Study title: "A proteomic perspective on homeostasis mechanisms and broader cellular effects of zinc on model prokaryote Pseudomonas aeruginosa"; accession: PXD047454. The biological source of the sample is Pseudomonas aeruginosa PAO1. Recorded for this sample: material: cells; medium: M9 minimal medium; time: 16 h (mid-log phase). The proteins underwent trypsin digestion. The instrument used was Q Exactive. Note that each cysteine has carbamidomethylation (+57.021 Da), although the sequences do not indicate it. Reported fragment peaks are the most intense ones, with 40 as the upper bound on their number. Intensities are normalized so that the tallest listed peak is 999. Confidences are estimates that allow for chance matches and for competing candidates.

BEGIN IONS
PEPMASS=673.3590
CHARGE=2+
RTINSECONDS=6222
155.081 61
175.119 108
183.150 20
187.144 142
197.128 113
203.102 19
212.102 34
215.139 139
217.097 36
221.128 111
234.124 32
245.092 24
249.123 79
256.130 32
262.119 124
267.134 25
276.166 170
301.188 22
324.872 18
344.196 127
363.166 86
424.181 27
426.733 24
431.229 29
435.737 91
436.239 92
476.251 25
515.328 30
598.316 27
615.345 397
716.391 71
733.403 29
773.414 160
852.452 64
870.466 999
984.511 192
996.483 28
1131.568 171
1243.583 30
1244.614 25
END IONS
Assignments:
- 155.08: internal PG
- 175.12: y(1)
- 187.14: a(2)
- 197.13: b(2)-H2O
- 212.10: internal NP
- 215.14: b(2)
- 221.13: internal TF-CO
- 234.12: internal FN-CO
- 249.12: internal TF
- 256.13: internal PGT
- 262.12: internal FN
- 276.17: y(2)
- 344.20: b(3)-H2O
- 363.17: internal TFN
- 426.73: y(8)-H2O^2
- 435.74: y(8)^2
- 436.24: y(8)^2 M+1
- 476.25: b(4)
- 598.32: y(5)-NH3
- 615.35: y(5)
- 716.39: y(6)
- 773.41: y(7)
- 852.45: y(8)-H2O
- 870.47: y(8)
- 984.51: y(9)
- 1131.57: y(10)
What it could be:
* ITFNPGTPIETR	confident
PTMs: none | Chemical formula: C60H96N16O19 | Theoretical neutral mass: 1344.7038 Da | Precursor mass error: -0.2 ppm | Cleavages seen: 8 of 11 | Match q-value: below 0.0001 | From protein: Probable ATP-binding component of ABC transporter (PA3838, Q9HXG6) | Species: Pseudomonas aeruginosa | Neutral mass: 1344.703 Da | Stretches of unproven order: I1-T2, P8-E10